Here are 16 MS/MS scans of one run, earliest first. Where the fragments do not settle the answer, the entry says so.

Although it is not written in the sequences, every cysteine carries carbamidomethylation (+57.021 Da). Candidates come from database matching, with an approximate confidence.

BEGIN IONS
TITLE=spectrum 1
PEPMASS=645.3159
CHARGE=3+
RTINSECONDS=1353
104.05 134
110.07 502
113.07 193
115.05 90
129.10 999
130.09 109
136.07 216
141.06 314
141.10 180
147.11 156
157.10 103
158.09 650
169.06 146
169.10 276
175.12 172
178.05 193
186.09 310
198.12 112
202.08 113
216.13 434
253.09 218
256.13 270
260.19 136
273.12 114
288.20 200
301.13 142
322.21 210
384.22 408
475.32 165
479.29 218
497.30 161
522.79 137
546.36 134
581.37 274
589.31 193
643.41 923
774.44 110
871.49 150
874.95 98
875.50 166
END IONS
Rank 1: NANSAYHDSVTMPASKIK (confidence 0.90)
Formula: C82H132N24O28S
Calculated mass: 1932.9364 Da
Precursor error: -5.4 ppm
Annotation:
m/z 129.10: y1-H2O
m/z 643.41: y6
m/z 158.09: a2
m/z 110.07: imm(H)
m/z 216.13: internal SK
m/z 384.22: internal PASK
m/z 186.09: b2
m/z 169.10: internal PA
m/z 256.13: internal PAS
m/z 253.09: internal HD
m/z 136.07: imm(Y)
m/z 322.21: y6^2
m/z 141.10: internal PA-CO
m/z 875.50: y8
m/z 475.32: y4
m/z 497.30: internal PASKI
m/z 147.11: y1
m/z 169.06: b2-NH3
m/z 301.13: internal YH
m/z 522.79: y10-NH3^2
m/z 260.19: y2
m/z 104.05: imm(M)
m/z 546.36: y5
m/z 273.12: internal ANS
m/z 202.08: internal NS
m/z 198.12: internal SK-H2O
m/z 774.44: y7
m/z 130.09: y1-NH3

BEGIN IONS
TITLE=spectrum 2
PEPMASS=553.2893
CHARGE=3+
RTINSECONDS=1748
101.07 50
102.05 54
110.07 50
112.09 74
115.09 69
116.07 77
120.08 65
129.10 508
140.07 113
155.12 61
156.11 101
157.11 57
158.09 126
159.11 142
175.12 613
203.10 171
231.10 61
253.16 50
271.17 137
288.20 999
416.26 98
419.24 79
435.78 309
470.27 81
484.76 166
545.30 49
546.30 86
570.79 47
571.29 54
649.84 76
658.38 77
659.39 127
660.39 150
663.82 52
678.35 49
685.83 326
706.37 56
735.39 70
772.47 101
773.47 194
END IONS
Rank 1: TEGDLRREVQADIR (confidence 0.60); else something else (confidence 0.40)
Annotation:
m/z 288.20: y2
m/z 175.12: y1
m/z 685.83: b12^2
m/z 203.10: a2
m/z 484.76: y8-H2O^2
m/z 271.17: y2-NH3
m/z 158.09: y1-NH3
m/z 112.09: imm(R-NH3)
m/z 231.10: b2
m/z 157.11: y1-H2O
m/z 102.05: imm(E)
m/z 101.07: imm(Q)

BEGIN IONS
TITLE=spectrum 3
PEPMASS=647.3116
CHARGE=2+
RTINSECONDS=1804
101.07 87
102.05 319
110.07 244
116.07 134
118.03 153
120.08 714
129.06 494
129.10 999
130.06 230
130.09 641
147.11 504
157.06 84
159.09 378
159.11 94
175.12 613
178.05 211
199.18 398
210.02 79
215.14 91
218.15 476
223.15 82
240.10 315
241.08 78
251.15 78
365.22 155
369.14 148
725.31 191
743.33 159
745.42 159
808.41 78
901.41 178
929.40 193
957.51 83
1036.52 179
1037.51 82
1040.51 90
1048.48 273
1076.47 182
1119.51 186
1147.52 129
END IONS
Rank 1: EQEAREWFAK (confidence 0.99)
Formula: C58H84N16O18
Calculated mass: 1292.6149 Da
Precursor error: -4.9 ppm
Annotation:
m/z 129.10: y1-H2O
m/z 120.08: imm(F)
m/z 130.09: y1-NH3
m/z 147.11: y1
m/z 218.15: y2
m/z 159.09: imm(W)
m/z 102.05: a1
m/z 240.10: b2-H2O
m/z 1048.48: a8
m/z 929.40: b7
m/z 725.31: b6-H2O
m/z 1076.47: b8
m/z 1036.52: y8
m/z 901.41: a7
m/z 743.33: b6
m/z 365.22: y3
m/z 369.14: b3-H2O
m/z 1147.52: b9
m/z 101.07: imm(Q)
m/z 241.08: b2-NH3

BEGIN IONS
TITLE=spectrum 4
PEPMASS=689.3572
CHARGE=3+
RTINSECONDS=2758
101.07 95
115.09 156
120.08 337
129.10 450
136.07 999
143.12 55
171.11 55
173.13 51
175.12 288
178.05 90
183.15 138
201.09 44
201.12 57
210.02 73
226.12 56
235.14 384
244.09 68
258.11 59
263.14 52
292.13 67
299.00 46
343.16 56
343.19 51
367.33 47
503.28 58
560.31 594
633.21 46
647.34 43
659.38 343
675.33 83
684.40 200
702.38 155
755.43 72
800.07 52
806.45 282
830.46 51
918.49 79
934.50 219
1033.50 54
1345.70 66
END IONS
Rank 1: VYQDVKDQGVQFVGINTR (confidence 0.90)
Formula: C91H144N26O29
Calculated mass: 2065.0593 Da
Precursor error: -4.6 ppm
Annotation:
m/z 136.07: imm(Y)
m/z 560.31: y5
m/z 235.14: a2
m/z 659.38: y6
m/z 120.08: imm(F)
m/z 175.12: y1
m/z 806.45: y7
m/z 934.50: y8
m/z 101.07: imm(Q)
m/z 244.09: internal QD
m/z 292.13: internal YQ
m/z 503.28: y4
m/z 343.16: internal QDV
m/z 143.12: internal GI-CO
m/z 171.11: internal GI
m/z 1033.50: b9
m/z 263.14: b2
m/z 343.19: internal DVK

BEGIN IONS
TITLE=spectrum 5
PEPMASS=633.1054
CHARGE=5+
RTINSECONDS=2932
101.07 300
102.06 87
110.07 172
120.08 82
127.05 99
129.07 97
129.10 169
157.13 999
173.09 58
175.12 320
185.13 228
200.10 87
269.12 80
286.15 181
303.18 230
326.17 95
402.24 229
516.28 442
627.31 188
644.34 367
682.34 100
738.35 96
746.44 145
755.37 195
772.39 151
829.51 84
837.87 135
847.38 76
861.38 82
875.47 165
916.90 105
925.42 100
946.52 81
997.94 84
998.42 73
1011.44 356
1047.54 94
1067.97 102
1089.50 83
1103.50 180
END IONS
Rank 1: AIGDQGMLHSYERREDFAEIAQQNVQR (confidence 0.90)
Formula: C133H209N43O45S
Calculated mass: 3160.5108 Da
Precursor error: -6.4 ppm
Annotation:
m/z 157.13: a2
m/z 516.28: y4
m/z 644.34: y5
m/z 175.12: y1
m/z 101.07: imm(Q)
m/z 303.18: y2
m/z 402.24: y3
m/z 185.13: b2
m/z 755.37: y6-NH3
m/z 627.31: y5-NH3
m/z 286.15: y2-NH3
m/z 1103.50: b19^2
m/z 110.07: imm(H)
m/z 772.39: y6
m/z 102.06: imm(E)
m/z 200.10: internal AQ
m/z 120.08: imm(F)

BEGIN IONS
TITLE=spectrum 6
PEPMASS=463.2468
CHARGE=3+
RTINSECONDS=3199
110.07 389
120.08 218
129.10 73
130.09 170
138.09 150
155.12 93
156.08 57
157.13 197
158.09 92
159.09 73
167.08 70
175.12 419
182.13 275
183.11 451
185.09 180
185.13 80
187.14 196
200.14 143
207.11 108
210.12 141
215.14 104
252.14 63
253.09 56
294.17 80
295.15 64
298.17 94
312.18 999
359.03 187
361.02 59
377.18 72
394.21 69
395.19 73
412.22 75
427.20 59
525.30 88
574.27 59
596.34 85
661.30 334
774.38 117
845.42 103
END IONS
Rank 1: QVTTLALSFDHR (confidence 0.99)
Formula: C61H98N18O19
Calculated mass: 1386.7256 Da
Precursor error: -5.0 ppm
Annotation:
m/z 312.18: y2
m/z 175.12: y1
m/z 110.07: imm(H)
m/z 661.30: y5
m/z 120.08: imm(F)
m/z 157.13: internal LA-CO
m/z 187.14: internal TL-CO
m/z 200.14: a2
m/z 210.12: b2-H2O
m/z 774.38: y6
m/z 215.14: internal TL
m/z 845.42: y7
m/z 158.09: y1-NH3
m/z 525.30: b5-H2O
m/z 596.34: b6-H2O
m/z 185.13: internal LA
m/z 294.17: y2-H2O
m/z 412.22: b4-H2O
m/z 295.15: y2-NH3
m/z 427.20: y3
m/z 574.27: y4
m/z 253.09: internal DH

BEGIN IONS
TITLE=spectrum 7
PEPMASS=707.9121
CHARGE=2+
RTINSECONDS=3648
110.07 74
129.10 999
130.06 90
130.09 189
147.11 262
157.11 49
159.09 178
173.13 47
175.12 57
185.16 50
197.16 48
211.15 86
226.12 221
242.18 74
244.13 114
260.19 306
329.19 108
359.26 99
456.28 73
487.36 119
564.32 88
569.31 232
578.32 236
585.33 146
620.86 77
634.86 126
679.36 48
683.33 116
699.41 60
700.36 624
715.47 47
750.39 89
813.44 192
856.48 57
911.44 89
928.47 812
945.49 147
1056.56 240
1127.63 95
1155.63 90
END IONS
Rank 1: RVSLEDLDKVLK (confidence 0.99)
Formula: C62H111N17O20
Calculated mass: 1413.8191 Da
Precursor error: -6.7 ppm
Annotation:
m/z 129.10: y1-H2O
m/z 928.47: b8
m/z 700.36: b6
m/z 260.19: y2
m/z 147.11: y1
m/z 1056.56: b9
m/z 578.32: b10^2
m/z 569.31: b10-H2O^2
m/z 813.44: b7
m/z 130.09: y1-NH3
m/z 585.33: b5
m/z 634.86: b11^2
m/z 487.36: y4
m/z 683.33: b6-NH3
m/z 244.13: internal DK
m/z 359.26: y3
m/z 1127.63: a10
m/z 1155.63: b10
m/z 911.44: b8-NH3
m/z 242.18: y2-H2O
m/z 715.47: y6

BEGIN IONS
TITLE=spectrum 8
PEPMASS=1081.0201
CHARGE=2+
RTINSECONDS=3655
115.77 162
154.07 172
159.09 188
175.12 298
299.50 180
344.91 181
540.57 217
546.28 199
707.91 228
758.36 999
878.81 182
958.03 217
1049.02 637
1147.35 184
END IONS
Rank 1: M[+15.9949]RHYEVMVILDPDLEER (confidence 0.30); else MRHYEVM[+15.9949]VILDPDLEER (confidence 0.30); else something else (confidence 0.40)
The site of the modification is ambiguous.
Annotation (top candidate):
m/z 758.36: y6
m/z 1049.02: precursor-CH4SO^2
m/z 175.12: y1
m/z 546.28: y4

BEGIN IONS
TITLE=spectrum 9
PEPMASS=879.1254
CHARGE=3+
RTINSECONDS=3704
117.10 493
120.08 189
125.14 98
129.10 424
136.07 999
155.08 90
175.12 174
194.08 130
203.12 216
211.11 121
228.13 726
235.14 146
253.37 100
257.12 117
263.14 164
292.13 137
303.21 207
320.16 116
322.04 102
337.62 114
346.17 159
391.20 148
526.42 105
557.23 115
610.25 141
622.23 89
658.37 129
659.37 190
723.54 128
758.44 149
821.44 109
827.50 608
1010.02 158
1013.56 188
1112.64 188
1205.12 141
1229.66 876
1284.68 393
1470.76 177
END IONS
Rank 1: VQAGYVYVDGLSVGDVGEPALKDRK (confidence 0.90)
Formula: C117H187N31O38
Calculated mass: 2634.3653 Da
Precursor error: -4.2 ppm
Annotation:
m/z 136.07: imm(Y)
m/z 228.13: b2
m/z 827.50: y7
m/z 129.10: y1-H2O
m/z 1284.68: y12
m/z 303.21: y2
m/z 1013.56: y9
m/z 1112.64: y10
m/z 1470.76: y14
m/z 391.20: internal AGYV
m/z 292.13: internal AGY
m/z 211.11: b2-NH3
m/z 257.12: internal QAG
m/z 320.16: internal GYV

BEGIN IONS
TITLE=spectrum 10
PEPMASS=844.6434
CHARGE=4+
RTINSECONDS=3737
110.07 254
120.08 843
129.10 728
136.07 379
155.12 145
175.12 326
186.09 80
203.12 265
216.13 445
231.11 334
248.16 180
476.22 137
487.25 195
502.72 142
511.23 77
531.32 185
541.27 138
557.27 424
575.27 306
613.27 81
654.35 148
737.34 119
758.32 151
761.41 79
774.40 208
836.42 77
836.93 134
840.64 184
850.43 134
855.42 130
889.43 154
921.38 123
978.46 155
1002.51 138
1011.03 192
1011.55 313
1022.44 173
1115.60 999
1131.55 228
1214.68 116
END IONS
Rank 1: QFDGRGNYTFGLTEQVM[+15.9949]FHEIDQDKIDR (confidence 0.60); else something else (confidence 0.40)
Annotation:
m/z 120.08: imm(F)
m/z 557.27: y9-H2O^2
m/z 136.07: imm(Y)
m/z 175.12: y1
m/z 110.07: imm(H)
m/z 1131.55: y9
m/z 774.40: y6
m/z 531.32: y4
m/z 889.43: y7
m/z 1002.51: y8
m/z 921.38: b8-NH3
m/z 613.27: b11-H2O^2
m/z 511.23: b9-H2O^2

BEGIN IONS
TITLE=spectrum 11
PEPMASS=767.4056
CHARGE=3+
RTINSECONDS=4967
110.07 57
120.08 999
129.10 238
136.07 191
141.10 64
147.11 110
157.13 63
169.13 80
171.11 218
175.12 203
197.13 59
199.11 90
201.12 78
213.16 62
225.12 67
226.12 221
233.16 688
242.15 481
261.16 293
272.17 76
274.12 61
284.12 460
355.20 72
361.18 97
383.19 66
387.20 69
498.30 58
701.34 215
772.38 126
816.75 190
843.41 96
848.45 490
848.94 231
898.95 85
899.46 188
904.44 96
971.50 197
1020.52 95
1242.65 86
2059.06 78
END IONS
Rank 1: LFGSVTPADVASAIKAAGGPEVDK (confidence 0.90)
Formula: C102H166N26O34
Calculated mass: 2299.2060 Da
Precursor error: -4.8 ppm
Annotation:
m/z 120.08: imm(F)
m/z 233.16: a2
m/z 848.45: y18^2
m/z 284.12: internal PAD
m/z 261.16: b2
m/z 129.10: y1-H2O
m/z 848.94: b19-NH3^2
m/z 171.11: internal VA
m/z 701.34: y7
m/z 971.50: y10
m/z 772.38: y8
m/z 147.11: y1
m/z 843.41: y9
m/z 1020.52: y22^2
m/z 199.11: internal TP
m/z 1242.65: y13
m/z 898.95: y19^2
m/z 201.12: internal VT
m/z 387.20: b4-H2O

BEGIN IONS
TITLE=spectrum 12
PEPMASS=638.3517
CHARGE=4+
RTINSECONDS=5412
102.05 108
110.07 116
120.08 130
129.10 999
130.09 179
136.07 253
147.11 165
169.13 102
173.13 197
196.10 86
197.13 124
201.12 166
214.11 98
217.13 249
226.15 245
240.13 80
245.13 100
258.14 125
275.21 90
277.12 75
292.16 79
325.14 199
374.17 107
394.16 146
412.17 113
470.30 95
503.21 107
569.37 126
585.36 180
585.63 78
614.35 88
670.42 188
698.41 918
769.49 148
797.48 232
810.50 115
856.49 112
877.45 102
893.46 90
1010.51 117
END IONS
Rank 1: VRLTVEVPFEELKDSLDAAYKK (confidence 0.90)
Formula: C116H188N28O36
Calculated mass: 2549.3741 Da
Precursor error: +1.4 ppm
Annotation:
m/z 129.10: y1-H2O
m/z 698.41: b6
m/z 136.07: imm(Y)
m/z 797.48: b7
m/z 670.42: a6
m/z 130.09: y1-NH3
m/z 147.11: y1
m/z 769.49: a7
m/z 120.08: b2-NH3^2
m/z 569.37: b5
m/z 1010.51: y9
m/z 102.05: imm(E)
m/z 503.21: internal PFEE
m/z 374.17: internal PFE
m/z 877.45: y15^2
m/z 470.30: b4
m/z 275.21: y2

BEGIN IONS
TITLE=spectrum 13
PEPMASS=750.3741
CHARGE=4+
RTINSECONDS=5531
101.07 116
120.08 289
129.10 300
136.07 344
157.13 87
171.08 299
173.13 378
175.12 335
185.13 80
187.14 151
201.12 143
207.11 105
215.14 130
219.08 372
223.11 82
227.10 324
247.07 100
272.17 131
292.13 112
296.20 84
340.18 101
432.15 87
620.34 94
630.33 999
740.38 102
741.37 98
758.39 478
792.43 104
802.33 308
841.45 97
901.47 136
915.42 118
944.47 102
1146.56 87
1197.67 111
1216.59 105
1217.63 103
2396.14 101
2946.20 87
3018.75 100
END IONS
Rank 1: DMGQLDAAIVTLQSPELASNSVQPWTAR (confidence 0.90)
Formula: C129H208N36O44S
Calculated mass: 2997.4866 Da
Precursor error: -6.4 ppm
Annotation:
m/z 630.33: y5
m/z 758.39: y6
m/z 173.13: internal VT-CO
m/z 219.08: a2
m/z 175.12: y1
m/z 227.10: internal PE
m/z 802.33: b8
m/z 187.14: internal TL-CO
m/z 201.12: internal VT
m/z 215.14: internal TL
m/z 915.42: b9
m/z 101.07: imm(Q)
m/z 1216.59: y11
m/z 944.47: y8
m/z 740.38: y6-H2O
m/z 340.18: internal PEL
m/z 247.07: b2
m/z 741.37: y6-NH3
m/z 432.15: b4
m/z 157.13: internal AI-CO
m/z 185.13: internal AI

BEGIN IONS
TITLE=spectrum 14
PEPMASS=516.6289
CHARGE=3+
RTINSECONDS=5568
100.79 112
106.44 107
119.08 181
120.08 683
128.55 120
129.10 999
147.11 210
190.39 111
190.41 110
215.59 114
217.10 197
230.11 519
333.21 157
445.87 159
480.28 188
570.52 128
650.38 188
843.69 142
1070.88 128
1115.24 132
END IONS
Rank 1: TQIKEAVQAVFSVK (confidence 0.90)
Formula: C70H118N18O21
Calculated mass: 1546.8719 Da
Precursor error: -4.5 ppm
Annotation:
m/z 129.10: y1-H2O
m/z 120.08: imm(F)
m/z 230.11: b2
m/z 147.11: y1
m/z 480.28: y4
m/z 650.38: y6
m/z 333.21: y3

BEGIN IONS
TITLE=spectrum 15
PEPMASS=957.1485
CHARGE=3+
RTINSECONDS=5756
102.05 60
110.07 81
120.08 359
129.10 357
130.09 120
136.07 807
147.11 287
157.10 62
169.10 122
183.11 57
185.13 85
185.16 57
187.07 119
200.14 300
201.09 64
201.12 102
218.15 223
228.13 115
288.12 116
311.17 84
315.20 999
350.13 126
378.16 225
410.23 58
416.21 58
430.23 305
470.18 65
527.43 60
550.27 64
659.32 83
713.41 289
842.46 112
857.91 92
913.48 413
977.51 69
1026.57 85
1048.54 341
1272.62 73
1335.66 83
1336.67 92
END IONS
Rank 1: NLTVGHGLNAATGEYVDMIAEGIIDPAK (confidence 0.90)
Formula: C125H201N33O42S
Calculated mass: 2868.4328 Da
Precursor error: -3.2 ppm
Annotation:
m/z 315.20: y3
m/z 136.07: imm(Y)
m/z 129.10: y1-H2O
m/z 1048.54: b11
m/z 430.23: y4
m/z 200.14: a2
m/z 713.41: y7
m/z 147.11: y1
m/z 378.16: internal YVD
m/z 218.15: y2
m/z 350.13: internal GEY
m/z 169.10: internal PA
m/z 130.09: y1-NH3
m/z 187.07: internal GE
m/z 288.12: internal TGE
m/z 228.13: b2
m/z 842.46: y8
m/z 201.12: y2-NH3
m/z 1336.67: b14 M+1
m/z 1026.57: y10
m/z 185.13: internal IA
m/z 311.17: b3-H2O
m/z 1335.66: b14
m/z 659.32: b14-H2O^2
m/z 110.07: imm(H)
m/z 977.51: b10
m/z 201.09: internal AE
m/z 157.10: internal VG
m/z 102.05: imm(E)
m/z 410.23: b4-H2O

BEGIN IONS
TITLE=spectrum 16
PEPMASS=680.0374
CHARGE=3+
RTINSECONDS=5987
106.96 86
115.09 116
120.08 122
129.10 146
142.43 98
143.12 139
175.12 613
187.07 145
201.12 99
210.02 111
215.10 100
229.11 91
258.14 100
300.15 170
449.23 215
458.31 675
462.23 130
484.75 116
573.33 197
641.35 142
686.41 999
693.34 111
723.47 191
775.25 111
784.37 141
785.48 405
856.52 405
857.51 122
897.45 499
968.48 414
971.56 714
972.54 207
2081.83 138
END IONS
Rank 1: LGGRQQAADAVDAVLDALVR (confidence 0.90)
Formula: C86H148N28O29
Calculated mass: 2037.0967 Da
Precursor error: -3.1 ppm
Annotation:
m/z 686.41: y6
m/z 971.56: y9
m/z 458.31: y4
m/z 175.12: y1
m/z 897.45: b9
m/z 968.48: b10
m/z 785.48: y7
m/z 856.52: y8
m/z 449.23: b9^2
m/z 573.33: y5
m/z 300.15: internal LDA
m/z 187.07: internal AD
m/z 143.12: a2
m/z 484.75: b10^2

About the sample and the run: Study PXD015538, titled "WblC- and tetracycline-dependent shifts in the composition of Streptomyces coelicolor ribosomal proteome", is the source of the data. Sample source (organism): Streptomyces coelicolor A3(2). Experimental condition: strain: A3(2); material: 70S ribosome fraction; genotype: wild type; treatment: untreated. Proteins were proteolysed with trypsin. Instrument = Q Exactive; fragmentation = HCD.